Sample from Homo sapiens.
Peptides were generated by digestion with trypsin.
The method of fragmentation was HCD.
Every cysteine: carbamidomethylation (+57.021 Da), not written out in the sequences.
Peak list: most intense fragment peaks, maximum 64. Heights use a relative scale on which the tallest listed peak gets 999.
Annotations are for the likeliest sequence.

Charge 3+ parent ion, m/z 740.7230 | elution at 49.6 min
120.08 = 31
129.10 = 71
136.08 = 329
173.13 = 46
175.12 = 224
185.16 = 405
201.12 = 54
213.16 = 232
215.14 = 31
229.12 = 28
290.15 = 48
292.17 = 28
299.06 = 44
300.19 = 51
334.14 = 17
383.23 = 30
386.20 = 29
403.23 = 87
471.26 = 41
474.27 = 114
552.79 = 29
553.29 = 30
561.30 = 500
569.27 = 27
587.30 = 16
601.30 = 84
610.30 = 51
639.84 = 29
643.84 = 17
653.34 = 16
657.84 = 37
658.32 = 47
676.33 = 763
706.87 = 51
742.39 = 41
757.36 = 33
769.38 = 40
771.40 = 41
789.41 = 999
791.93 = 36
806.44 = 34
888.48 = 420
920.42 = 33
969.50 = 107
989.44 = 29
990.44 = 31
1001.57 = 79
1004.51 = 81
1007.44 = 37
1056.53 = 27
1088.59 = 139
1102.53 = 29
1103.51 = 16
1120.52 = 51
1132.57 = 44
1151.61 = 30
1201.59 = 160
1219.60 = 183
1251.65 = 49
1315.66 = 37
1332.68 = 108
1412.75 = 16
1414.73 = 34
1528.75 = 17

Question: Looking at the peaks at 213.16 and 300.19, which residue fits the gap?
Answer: The gap equals 87.03 and corresponds to serine (S), which has a residue mass of 87.03.

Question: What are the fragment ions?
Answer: {"immonium Y": 136.08, "int(SL-28)": 173.13, "y1": 175.12, "a2": 185.16, "int(SL)": 201.12, "b2": 213.16, "int(LD)": 229.12, "y2": 290.15, "int(YK)": 292.17, "b3": 300.19, "b4-18": 383.23, "y3-17": 386.20, "y3": 403.23, "y4": 474.27, "y5": 561.30, "int(YKNY)": 569.27, "b10-18^2+": 601.30, "b10^2+": 610.30, "b11-18^2+": 657.84, "y6-18": 658.32, "y6": 676.33, "y7-18": 771.40, "y7": 789.41, "b7": 806.44, "y8": 888.48, "b8": 969.50, "y9": 1001.57, "y17^2+": 1004.51, "y10": 1088.59, "b9": 1132.57, "b10-18": 1201.59, "b10": 1219.60, "y11": 1251.65, "b11-17": 1315.66, "b11": 1332.68, "y12": 1414.73, "y13": 1528.75}

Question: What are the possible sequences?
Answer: LVSTYKNYYSLVLDSALDR
Estimated confidence: 99%
Alternatives: n/a

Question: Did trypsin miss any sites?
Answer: The chain stayed uncut after K6, which makes 1.

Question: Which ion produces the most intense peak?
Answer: Identity of m/z 789.41: y7 - the last 7 residues (LDSALDR), charge 1+.

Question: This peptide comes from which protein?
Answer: Protocadherin alpha-10 (PCDHA10, Q9Y5I2), residues 396 to 414 (shared; other genes: 2).

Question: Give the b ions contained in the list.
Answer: b2, b3, b7, b8, b9, b10 and b11.